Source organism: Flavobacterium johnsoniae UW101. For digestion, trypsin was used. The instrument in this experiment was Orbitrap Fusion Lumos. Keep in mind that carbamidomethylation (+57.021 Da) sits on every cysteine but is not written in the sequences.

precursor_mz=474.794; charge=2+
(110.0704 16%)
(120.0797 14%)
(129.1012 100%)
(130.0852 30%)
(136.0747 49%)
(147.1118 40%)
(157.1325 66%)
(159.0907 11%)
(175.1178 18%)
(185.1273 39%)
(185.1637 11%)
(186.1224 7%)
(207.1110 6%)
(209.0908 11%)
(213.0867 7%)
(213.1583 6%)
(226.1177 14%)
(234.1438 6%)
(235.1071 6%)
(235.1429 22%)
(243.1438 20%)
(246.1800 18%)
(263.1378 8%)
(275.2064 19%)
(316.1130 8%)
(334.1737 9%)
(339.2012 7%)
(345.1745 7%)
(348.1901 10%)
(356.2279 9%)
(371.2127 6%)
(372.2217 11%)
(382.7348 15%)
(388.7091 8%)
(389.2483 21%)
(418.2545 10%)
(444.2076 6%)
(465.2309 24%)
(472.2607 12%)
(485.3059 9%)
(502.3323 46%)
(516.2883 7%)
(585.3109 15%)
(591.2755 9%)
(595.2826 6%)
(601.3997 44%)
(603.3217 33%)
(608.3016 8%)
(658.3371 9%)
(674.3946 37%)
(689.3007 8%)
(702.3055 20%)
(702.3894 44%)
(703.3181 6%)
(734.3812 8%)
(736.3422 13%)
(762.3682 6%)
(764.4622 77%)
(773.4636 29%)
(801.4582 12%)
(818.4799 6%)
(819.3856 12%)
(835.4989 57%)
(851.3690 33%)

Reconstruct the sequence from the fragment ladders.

Precursor m/z 474.794 at 2+ works out to 947.573 Da neutral mass.

Reading from the C-terminal end, the y series starts at water plus a proton (19.018):
y1 147.1118: +128.0940 = K
y2 275.2064: +128.0946 = K
y3 389.2483: +114.0419 = N
y4 502.3323: +113.0840 = L/I
y5 601.3997: +99.0674 = V
y6 764.4622: +163.0625 = Y
y7 835.4989: +71.0367 = A
MH+ minus the last y ion: 113.08 = L/I

b ladder (N-terminus first), start = proton (1.007):
b2 185.1273: +184.1200 = a gap (could be A + L/I, in either order)
b3 348.1901: +163.0628 = Y

Peptide matched to the spectrum: IAYVLNKK, computed mass 947.580 Da. The steps do not tell L from I, so the letters chosen there are not shown by the ladders.

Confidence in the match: high
Matched peaks:
129.1012 y1-18
130.0852 y1-17
136.0747 imm Y
147.1118 y1
157.1325 a2
185.1273 b2
185.1637 internal VL-28
207.1110 internal AY-28
213.1583 internal VL
235.1071 internal AY
235.1429 internal YV-28
243.1438 internal NK
263.1378 internal YV
275.2064 y2
334.1737 internal AYV
348.1901 b3
356.2279 internal LNK
372.2217 y3-17
382.7348 y6^2+
389.2483 y3
418.2545 y7^2+
485.3059 y4-17
502.3323 y4
601.3997 y5
764.4622 y6
818.4799 y7-17
835.4989 y7
Probable second peptide in the scan: RVPYSVVK/2 at m/z 474.28, with y2 246.1800, b4 516.2883, b5 603.3217, b6 702.3894, b7 801.4582